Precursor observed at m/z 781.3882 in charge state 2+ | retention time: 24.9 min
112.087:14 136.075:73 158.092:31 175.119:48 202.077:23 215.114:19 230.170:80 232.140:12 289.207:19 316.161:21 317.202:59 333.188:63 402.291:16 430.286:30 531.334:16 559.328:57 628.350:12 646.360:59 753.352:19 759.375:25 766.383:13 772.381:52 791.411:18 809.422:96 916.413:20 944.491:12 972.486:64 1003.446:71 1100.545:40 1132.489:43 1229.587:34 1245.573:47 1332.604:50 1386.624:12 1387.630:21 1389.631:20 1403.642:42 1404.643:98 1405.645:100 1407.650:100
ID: (tmt)-SLESYYQETGR
Estimated confidence: 99%
Molecular formula: C65[13C]4H105N16[15N]O24
Calculated mass: 1560.7623 Da
Precursor mass error: -0.3 ppm
Intensity explained: 69%
Backbone bonds with an ion: 10 of 10
Residues whose order the peaks leave open: none
Fragment assignments:
112.09	imm. R-NH3
136.08	imm. Y
158.09	y1-NH3+
175.12	y1+
215.11	y2-NH3+
230.17	tag ion
232.14	y2+
289.21	a1+
316.16	y3-NH3+
317.20	b1+
333.19	y3+
402.29	a2+
430.29	b2+
531.33	a3+
559.33	b3+
628.35	b4-H2O+
646.36	b4+
753.35	y6+
772.38	parent-H2O++
791.41	b5-H2O+
809.42	b5+
916.41	y7+
944.49	a6+
972.49	b6+
1003.45	y8+
1100.55	b7+
1132.49	y9+
1229.59	b8+
1245.57	y10+

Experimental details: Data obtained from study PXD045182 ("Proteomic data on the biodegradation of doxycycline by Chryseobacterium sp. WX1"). The biological material was derived from Chryseobacterium sp. P567. Recorded for this sample: strain: WX1; material: cells; time: 24 h; medium: doxycycline degradation medium. Cleavage enzyme: trypsin. Instrument: Orbitrap Exploris 480, HCD.